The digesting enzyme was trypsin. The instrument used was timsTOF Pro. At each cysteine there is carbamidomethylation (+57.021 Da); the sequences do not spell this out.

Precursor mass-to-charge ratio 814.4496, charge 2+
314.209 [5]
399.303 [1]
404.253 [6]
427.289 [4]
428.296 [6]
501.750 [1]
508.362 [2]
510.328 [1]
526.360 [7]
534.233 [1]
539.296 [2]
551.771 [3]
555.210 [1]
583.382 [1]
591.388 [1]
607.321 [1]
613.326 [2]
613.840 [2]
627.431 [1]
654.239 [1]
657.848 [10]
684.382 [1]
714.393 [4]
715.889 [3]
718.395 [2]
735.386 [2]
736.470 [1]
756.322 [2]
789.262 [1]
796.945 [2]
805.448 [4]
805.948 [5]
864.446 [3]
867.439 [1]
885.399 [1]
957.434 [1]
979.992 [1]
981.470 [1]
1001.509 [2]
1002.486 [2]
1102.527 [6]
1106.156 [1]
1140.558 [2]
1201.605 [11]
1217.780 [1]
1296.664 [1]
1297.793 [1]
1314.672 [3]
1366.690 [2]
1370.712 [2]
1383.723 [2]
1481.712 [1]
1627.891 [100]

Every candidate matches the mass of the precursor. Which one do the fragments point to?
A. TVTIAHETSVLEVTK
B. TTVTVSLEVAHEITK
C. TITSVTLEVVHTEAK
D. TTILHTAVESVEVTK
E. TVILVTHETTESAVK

Candidate E.

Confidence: confident
Peaks accounted for: 314.209 is b3, 404.253 is y4, 427.289 is b4, 526.360 is b5, 539.296 is b10-H2O(2+), 551.771 is y10(2+), 657.848 is y12(2+), 714.393 is y13(2+), 735.386 is y7, 805.448 is precursor-H2O(2+), 805.948 is precursor-NH3(2+), 864.446 is y8, 1001.509 is y9, 1102.527 is y10, 1201.605 is y11, 1296.664 is y12-H2O, 1314.672 is y12, 1627.891 is precursor